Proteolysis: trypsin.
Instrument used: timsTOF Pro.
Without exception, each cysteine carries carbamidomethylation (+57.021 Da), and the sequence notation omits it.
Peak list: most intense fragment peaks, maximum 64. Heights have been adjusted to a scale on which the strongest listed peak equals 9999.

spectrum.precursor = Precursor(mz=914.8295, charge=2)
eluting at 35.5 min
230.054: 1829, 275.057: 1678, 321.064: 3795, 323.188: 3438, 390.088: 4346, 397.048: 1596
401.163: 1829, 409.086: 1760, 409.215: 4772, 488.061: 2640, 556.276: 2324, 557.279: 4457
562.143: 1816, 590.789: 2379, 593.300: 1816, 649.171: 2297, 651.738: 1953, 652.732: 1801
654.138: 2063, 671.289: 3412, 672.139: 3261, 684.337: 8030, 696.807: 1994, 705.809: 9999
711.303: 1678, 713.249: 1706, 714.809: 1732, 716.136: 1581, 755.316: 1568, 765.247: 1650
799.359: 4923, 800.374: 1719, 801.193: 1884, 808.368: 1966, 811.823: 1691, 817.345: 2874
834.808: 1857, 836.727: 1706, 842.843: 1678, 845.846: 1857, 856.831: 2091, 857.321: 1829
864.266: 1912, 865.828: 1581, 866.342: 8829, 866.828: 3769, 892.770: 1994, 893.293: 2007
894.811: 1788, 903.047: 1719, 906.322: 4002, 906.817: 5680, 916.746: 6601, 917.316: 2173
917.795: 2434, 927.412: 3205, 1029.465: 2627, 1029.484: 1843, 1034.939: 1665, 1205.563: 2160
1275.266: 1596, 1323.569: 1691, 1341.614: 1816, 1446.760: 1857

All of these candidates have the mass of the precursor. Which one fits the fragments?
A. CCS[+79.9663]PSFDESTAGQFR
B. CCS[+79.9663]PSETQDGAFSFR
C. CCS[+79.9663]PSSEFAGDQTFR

B (CCS[+79.9663]PSETQDGAFSFR).

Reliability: firm, 98%
Annotation: y3 +SFR at 409.215 | y4 +F at 556.276 | y6 +GA at 684.337 | y7 +D at 799.359 | y8 +Q at 927.412 | y12 at 1341.614 | y12 2+ at 671.289 | y14 2+ +CS[+79.9663] at 834.808 | b2 +CC at 321.064 | b3 +S[+79.9663] at 488.061 | b5 +PS at 672.139 | b6 +E at 801.193 | y12-H2O at 1323.569 | y13-H3PO4 2+ at 705.809 | b3-H3PO4 at 390.088 | b5-H2O at 654.138 | prec-H3PO4 2+ at 865.828 | prec-NH3 2+ at 906.322 | prec-NH3 2+ M+1 at 906.817